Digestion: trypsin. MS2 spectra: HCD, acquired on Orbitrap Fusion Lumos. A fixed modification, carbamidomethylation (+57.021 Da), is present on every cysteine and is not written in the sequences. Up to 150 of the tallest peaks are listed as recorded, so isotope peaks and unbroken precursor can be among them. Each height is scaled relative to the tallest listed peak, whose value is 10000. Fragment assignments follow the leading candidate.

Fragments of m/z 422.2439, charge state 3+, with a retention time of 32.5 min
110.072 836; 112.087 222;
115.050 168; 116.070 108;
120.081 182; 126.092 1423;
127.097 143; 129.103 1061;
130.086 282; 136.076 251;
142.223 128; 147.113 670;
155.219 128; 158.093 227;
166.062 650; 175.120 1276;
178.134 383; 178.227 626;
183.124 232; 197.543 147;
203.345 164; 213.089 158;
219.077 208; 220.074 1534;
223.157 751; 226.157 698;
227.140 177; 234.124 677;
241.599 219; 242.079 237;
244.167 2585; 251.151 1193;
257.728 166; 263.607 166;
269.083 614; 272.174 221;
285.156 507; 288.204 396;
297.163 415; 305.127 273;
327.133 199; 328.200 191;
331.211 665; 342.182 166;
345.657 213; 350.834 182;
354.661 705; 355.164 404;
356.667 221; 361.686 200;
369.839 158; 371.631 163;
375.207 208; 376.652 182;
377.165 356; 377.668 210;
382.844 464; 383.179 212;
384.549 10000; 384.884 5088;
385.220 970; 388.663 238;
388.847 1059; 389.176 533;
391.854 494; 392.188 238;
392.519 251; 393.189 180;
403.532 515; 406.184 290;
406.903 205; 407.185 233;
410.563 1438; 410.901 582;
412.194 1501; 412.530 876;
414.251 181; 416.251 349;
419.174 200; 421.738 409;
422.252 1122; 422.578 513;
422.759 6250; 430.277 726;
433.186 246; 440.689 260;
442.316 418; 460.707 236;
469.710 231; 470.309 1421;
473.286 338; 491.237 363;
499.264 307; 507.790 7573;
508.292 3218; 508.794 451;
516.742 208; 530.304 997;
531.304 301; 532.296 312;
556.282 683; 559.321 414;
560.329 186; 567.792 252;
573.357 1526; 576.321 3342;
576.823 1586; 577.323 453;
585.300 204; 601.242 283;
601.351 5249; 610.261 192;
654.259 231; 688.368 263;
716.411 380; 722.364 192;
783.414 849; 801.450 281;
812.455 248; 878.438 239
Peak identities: [(110.072, "imm(H)"), (112.087, "imm(R-17)"), (158.093, "y1-17"), (175.120, "y1"), (223.157, "a2"), (251.151, "b2"), (331.211, "y3"), (384.549, "y10^3"), (384.884, "y10^3 13C"), (385.220, "y10^3 13C2"), (430.277, "y4"), (507.790, "y9^2"), (508.292, "y9^2 13C"), (508.794, "y9^2 13C2"), (559.321, "y5"), (560.329, "y5 13C"), (576.321, "y10^2"), (576.823, "y10^2 13C"), (577.323, "y10^2 13C2"), (688.368, "y6"), (801.450, "y7")]
Rank 1: LHGRLEEVGVR
Probability correct: 99%
Error: +4.0 ppm
Explained intensity: 42%
Bonds covered: 8 of 10
Neutral mass: 1263.710 Da